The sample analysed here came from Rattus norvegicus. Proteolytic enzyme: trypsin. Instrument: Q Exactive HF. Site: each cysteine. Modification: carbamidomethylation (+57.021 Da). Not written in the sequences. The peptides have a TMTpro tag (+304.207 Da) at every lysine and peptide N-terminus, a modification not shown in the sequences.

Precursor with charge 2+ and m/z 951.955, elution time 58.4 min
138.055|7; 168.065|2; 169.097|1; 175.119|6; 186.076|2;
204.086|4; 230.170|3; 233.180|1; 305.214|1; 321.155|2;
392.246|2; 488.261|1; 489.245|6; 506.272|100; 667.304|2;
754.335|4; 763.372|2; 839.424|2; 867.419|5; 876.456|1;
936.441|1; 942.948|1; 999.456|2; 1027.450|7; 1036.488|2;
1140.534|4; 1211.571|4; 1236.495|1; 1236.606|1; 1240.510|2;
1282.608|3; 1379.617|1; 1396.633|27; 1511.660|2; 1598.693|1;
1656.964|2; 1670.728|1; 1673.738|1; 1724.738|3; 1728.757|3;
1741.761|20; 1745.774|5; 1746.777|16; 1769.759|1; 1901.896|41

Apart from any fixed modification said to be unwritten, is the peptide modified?
Nope.

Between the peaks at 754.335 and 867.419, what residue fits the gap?
The match is leucine or isoleucine (L/I): gap 113.084, residue mass 113.084.

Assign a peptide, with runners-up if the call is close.
SDCSLCLAADPAYR 99%

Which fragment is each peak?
[(175.12, "y1+ +R"), (506.27, "y4+ +PAY"), (763.37, "y7+ +AAD"), (876.46, "y8+ +L"), (1036.49, "y9+ +C"), (1236.61, "y11+ +SL"), (1396.63, "y12+ +C"), (1511.66, "y13+ +D"), (392.25, "b1+ +S"), (667.30, "b3+ +DC"), (754.34, "b4+ +S"), (867.42, "b5+ +L"), (1027.45, "b6+ +C"), (1140.53, "b7+ +L"), (1211.57, "b8+ +A"), (1282.61, "b9+ +A"), (321.16, "y2-NH3+"), (488.26, "y4-H2O+"), (489.25, "y4-NH3+"), (1379.62, "b10-H2O+"), (839.42, "a5+"), (999.46, "a6+"), (942.95, "parent-H2O++"), (169.10, "PA internal"), (305.21, "cleaved tag")]